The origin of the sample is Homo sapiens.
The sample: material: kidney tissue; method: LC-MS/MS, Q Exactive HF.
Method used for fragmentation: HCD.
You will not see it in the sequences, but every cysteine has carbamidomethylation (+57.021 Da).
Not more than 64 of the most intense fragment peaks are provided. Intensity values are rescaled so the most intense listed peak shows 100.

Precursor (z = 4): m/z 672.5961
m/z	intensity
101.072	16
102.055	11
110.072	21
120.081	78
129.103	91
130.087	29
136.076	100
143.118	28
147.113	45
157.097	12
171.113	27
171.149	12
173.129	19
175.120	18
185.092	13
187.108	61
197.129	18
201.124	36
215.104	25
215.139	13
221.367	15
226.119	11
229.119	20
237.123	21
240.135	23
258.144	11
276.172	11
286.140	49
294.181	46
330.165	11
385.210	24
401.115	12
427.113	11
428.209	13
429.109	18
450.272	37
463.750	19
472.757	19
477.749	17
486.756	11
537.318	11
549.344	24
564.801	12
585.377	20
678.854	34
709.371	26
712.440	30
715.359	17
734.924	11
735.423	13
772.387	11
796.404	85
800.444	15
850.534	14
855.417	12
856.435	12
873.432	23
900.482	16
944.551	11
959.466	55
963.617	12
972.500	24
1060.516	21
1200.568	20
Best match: DKKEDVGTVVGIDLGTTYSCVGVFK
How sure: almost certain
Modifications: only the fixed ones | Calculated monoisotopic mass: 2686.3524 Da | Precursor error: +1.1 ppm | Cleavages seen: 15 of 24 | Observed mass: 2686.355 Da
Peak labels: 147.113 [y1], 294.181 [y2], 197.129 [y3++], 450.272 [y4], 549.344 [y5], 709.371 [y6], 796.404 [y7], 959.466 [y8], 1060.516 [y9], 715.359 [b6], 772.387 [b7], 873.432 [b8], 972.500 [b9], 486.756 [b9++], 564.801 [b11++], 678.854 [b13++], 129.103 [y1-H2O], 130.087 [y1-NH3], 276.172 [y2-H2O], 1200.568 [y11-H2O], 226.119 [b2-H2O], 855.417 [b8-H2O], 477.749 [b9-H2O++], 856.435 [b17-NH3++], 143.118 [internal-GI-CO], 157.097 [internal-VG], 171.113 [internal-GI], 173.129 [internal-TV-CO], 187.108 [internal-DV-CO], 201.124 [internal-TV], 215.104 [internal-DV], 229.119 [internal-ID], 240.135 [internal-KE-H2O], 258.144 [internal-KE], 286.140 [internal-GID], 385.210 [internal-VGID], 102.055 [immonium E], 120.081 [immonium F], 136.076 [immonium Y]